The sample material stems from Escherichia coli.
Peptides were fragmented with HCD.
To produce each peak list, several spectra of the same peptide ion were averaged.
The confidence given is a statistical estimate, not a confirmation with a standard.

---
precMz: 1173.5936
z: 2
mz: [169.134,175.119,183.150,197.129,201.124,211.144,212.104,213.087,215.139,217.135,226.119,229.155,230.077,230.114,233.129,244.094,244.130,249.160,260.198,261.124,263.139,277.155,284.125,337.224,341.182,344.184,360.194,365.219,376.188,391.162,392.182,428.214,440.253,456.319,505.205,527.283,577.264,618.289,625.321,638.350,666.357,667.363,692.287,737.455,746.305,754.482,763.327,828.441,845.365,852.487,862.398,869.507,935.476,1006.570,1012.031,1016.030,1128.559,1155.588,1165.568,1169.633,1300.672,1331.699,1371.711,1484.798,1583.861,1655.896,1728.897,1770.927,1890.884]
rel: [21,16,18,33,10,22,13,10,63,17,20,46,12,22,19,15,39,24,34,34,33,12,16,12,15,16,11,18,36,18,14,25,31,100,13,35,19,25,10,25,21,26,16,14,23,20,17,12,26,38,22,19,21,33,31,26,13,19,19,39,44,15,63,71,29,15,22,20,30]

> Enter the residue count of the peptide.
21 amino acid residues.

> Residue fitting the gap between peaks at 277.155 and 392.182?
Delta = 115.027; match: aspartate (D) (residue mass 115.027).

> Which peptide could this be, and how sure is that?
YLDNADAVLAMYHDQGLPVLK
Certainty: 0.99

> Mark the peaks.
- 260.198: y(2)
- 456.319: y(4)
- 754.482: y(7)
- 869.507: y(8)
- 1006.570: y(9)
- 1169.633: y(10)
- 1300.672: y(11)
- 1371.711: y(12)
- 1484.798: y(13)
- 1583.861: y(14)
- 277.155: b(2)
- 392.182: b(3)
- 577.264: b(5)
- 692.287: b(6)
- 763.327: b(7)
- 862.398: b(8)
- 1890.884: b(17)
- 737.455: y(7)-17
- 852.487: y(8)-17
- 746.305: b(7)-17
- 845.365: b(8)-17
- 249.160: a(2)
- 169.134: int. PV-28
- 183.150: int. LP-28
- 197.129: int. PV
- 211.144: int. LP
- 230.077: int. DN
- 244.094: int. DQ

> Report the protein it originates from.
4-hydroxythreonine-4-phosphate dehydrogenase (pdxA, P19624), residues 254 to 274.

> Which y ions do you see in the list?
y2, y4, y7, y8, y9, y10, y11, y12, y13 and y14.

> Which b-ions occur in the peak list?
b2, b3, b5, b6, b7, b8 and b17.

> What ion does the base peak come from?
m/z 456.319 is identified as y(4), representing the last 4 residues (PVLK), charge 1+.